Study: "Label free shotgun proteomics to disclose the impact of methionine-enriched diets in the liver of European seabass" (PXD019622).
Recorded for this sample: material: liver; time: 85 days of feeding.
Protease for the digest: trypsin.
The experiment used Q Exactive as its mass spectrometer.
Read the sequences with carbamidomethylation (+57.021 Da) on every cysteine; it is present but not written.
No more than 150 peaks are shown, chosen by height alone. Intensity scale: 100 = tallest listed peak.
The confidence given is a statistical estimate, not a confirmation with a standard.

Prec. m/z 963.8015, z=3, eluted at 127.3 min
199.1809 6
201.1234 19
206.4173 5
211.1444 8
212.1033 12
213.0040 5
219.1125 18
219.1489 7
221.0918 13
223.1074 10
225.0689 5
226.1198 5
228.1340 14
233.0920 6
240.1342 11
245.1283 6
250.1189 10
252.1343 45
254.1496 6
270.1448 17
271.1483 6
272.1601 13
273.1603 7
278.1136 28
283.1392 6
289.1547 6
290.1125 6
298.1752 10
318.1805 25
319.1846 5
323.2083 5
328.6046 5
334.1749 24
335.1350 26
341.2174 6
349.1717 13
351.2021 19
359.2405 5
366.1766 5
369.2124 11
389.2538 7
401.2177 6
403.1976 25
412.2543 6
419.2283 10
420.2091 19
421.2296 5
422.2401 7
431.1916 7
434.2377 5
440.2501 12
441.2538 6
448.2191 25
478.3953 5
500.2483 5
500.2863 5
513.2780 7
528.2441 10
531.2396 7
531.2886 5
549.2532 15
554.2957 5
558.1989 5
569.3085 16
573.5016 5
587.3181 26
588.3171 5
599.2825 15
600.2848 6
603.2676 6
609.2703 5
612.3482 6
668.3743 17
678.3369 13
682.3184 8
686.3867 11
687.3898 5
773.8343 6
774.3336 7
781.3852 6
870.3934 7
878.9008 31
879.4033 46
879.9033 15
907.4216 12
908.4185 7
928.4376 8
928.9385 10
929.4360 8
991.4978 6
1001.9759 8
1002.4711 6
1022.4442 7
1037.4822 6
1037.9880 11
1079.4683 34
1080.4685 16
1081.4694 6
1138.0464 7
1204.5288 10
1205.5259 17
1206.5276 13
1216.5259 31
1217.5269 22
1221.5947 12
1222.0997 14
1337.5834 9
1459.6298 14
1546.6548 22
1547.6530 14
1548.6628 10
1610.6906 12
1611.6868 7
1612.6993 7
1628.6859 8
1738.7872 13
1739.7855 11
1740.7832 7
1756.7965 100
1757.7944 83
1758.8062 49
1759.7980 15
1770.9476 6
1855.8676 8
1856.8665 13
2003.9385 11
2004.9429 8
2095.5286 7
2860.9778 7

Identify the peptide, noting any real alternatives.
IGYNPATVAFVPISGWHGDNMLEASDK (95%); or IGYNPATVAFVPISGWHGDNMLEGSEK (5%)
The fragments do not clearly separate these candidates.

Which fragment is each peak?
252.13 = PAT-H2O internal | 254.15 = ATV-H2O internal | 270.14 = PAT internal | 271.15 = PAT internal M+1 | 272.16 = ATV internal | 283.14 = NPA internal | 298.18 = PIS internal | 318.18 = VAF internal | 319.18 = VAF internal M+1 | 334.17 = b3 | 335.14 = GYN internal | 349.17 = y3 | 369.21 = PATV internal | 419.23 = TVAF internal | 420.21 = y4 | 431.19 = b4-NH3 | 440.25 = PATVA internal | 441.25 = PATVA internal M+1 | 448.22 = b4 | 528.24 = b5-NH3 | 531.24 = y5-H2O | 549.25 = y5 | 587.32 = PATVAF internal | 588.32 = PATVAF internal M+1 | 599.28 = b6-NH3 | 600.28 = b6-NH3 M+1 | 678.34 = PISGWH internal | 773.83 = y14^2+ | 774.33 = y14^2+ M+1 | 870.39 = y16-NH3^2+ | 878.90 = y16^2+ | 879.40 = y16^2+ M+1 | 879.90 = y16^2+ M+2 | 907.42 = y8 | 908.42 = y8 M+1 | 928.44 = y17^2+ | 928.94 = y17^2+ M+1 | 929.44 = y17^2+ M+2 | 1001.98 = y18^2+ | 1002.47 = y18^2+ M+1 | 1022.44 = y9 | 1037.48 = y19^2+ | 1037.99 = y19^2+ M+1 | 1079.47 = y10 | 1080.47 = y10 M+1 | 1081.47 = y10 M+2 | 1216.53 = y11 | 1217.53 = y11 M+1 | 1221.59 = y23^2+ | 1222.10 = y23^2+ M+1 | 1459.63 = y13 | 1546.65 = y14 | 1547.65 = y14 M+1 | 1548.66 = y14 M+2 | 1738.79 = y16-H2O | 1739.79 = y16-H2O M+1 | 1740.78 = y16-H2O M+2 | 1756.80 = y16 | 1757.79 = y16 M+1 | 1758.81 = y16 M+2 | 1759.80 = y16 M+3 | 1855.87 = y17 | 1856.87 = y17 M+1

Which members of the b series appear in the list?
b3 and b4.

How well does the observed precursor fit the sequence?
Theory gives m/z 963.8007; the error is then +0.8 ppm.

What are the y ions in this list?
y3, y4, y5, y8, y9, y10, y11, y13, y14, y16, y17, y18, y19 and y23.